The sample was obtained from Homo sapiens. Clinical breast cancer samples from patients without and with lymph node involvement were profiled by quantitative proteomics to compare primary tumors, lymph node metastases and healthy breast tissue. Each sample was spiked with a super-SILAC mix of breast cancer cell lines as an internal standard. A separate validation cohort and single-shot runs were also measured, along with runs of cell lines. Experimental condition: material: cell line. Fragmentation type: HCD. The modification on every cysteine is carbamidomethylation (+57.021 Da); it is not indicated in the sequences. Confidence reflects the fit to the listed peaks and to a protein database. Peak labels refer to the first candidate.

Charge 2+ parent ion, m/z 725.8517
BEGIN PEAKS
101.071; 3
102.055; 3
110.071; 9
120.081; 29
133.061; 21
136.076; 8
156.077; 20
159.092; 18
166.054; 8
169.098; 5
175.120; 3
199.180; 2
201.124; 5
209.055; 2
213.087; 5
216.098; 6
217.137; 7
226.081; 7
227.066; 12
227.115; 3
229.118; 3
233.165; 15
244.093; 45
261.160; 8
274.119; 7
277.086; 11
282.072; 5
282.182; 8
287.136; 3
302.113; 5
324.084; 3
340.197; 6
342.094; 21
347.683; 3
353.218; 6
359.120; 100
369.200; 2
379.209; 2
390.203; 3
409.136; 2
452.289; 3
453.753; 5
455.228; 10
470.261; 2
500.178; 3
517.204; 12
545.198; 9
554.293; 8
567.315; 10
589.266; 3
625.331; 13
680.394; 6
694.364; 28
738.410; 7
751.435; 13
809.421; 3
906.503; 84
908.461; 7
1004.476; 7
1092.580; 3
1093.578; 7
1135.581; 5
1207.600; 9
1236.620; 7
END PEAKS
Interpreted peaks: y1 at 156.077, y2 at 227.115, y3 at 340.197, y4 at 455.228, y5 at 554.293, y6 at 625.331, y7 at 738.410, y9 at 906.503, y9++ at 453.753, y10 at 1092.580, y11 at 1207.600, b2 at 244.093, b3 at 359.120, b4 at 545.198, b2-H2O at 226.081, b2-NH3 at 227.066, b3-NH3 at 342.094, a2 at 216.098, a4 at 517.204, PA internal at 169.098, DL-CO internal at 201.124, DL internal at 229.118, DW-CO internal at 274.119, PAL internal at 282.182, DW internal at 302.113, PALA internal at 353.218, PALAV internal at 452.289, PALAVD internal at 567.315, Q immonium at 101.071, H immonium at 110.071, W immonium at 159.092
ID: DQDWPALAVDLAH (secure, 99%)
Monoisotopic mass: 1449.6888 Da | Matched intensity: 66% | Protein match: Rab3 GTPase-activating protein non-catalytic subunit (RAB3GAP2, Q9H2M9)